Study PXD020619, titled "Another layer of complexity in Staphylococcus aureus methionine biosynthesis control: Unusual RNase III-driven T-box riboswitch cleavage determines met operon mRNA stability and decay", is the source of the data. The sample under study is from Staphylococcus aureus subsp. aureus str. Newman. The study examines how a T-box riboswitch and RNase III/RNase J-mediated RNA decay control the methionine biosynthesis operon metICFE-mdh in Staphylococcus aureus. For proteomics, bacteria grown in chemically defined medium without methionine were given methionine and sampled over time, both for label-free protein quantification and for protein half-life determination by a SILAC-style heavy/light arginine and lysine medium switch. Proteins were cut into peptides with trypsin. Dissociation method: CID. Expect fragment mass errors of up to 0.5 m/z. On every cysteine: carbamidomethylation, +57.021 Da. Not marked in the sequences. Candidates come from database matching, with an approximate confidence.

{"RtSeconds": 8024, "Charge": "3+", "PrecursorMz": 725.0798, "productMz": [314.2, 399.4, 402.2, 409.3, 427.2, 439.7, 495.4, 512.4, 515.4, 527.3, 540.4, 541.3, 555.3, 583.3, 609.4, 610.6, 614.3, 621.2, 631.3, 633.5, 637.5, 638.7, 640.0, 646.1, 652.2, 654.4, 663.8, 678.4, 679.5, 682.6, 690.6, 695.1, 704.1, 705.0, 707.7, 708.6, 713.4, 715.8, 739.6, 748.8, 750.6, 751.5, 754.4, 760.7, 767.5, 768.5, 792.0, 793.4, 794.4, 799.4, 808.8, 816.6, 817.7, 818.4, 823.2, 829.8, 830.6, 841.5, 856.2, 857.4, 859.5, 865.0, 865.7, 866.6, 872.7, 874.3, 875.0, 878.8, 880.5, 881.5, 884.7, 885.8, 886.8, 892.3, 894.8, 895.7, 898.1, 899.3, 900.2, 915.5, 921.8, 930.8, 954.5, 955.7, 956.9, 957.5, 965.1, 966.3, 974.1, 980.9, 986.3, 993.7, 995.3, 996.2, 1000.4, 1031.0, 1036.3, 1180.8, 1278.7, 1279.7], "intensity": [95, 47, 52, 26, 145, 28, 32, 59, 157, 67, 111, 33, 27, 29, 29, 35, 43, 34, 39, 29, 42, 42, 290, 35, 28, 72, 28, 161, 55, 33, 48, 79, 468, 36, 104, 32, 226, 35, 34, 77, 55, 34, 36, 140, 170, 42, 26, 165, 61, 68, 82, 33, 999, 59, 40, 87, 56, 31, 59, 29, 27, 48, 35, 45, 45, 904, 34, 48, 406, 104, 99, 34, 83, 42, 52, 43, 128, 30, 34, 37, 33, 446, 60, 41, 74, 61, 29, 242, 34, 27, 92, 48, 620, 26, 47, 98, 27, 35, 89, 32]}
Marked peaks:
402.2  y3
515.4  y4
678.4  y5
793.4  y6
880.5  y7
993.7  y8
1278.7  y11
640.0  y11++
704.1  y12++
760.7  y13++
817.7  y14++
874.3  y15++
930.8  y16++
995.3  y17++
1031.0  y18++
314.2  b3
427.2  b4
654.4  b6
767.5  b7
829.8  b15++
886.8  b16++
540.4  b5 or b10++
679.5  y5 13C
768.5  b7 13C
794.4  y6 13C
881.5  y7 13C
1279.7  y11 13C
Peptide call: LAELINIKPSTLSDYLNLR
Estimated confidence: 0.99
Lower-ranked matches: none close
Share of listed intensity explained: 63% | Backbone bonds with an ion: 14 of 18 | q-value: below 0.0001 | Taxon: Staphylococcus aureus | Stretches of unproven order: P9-T11, N17-R19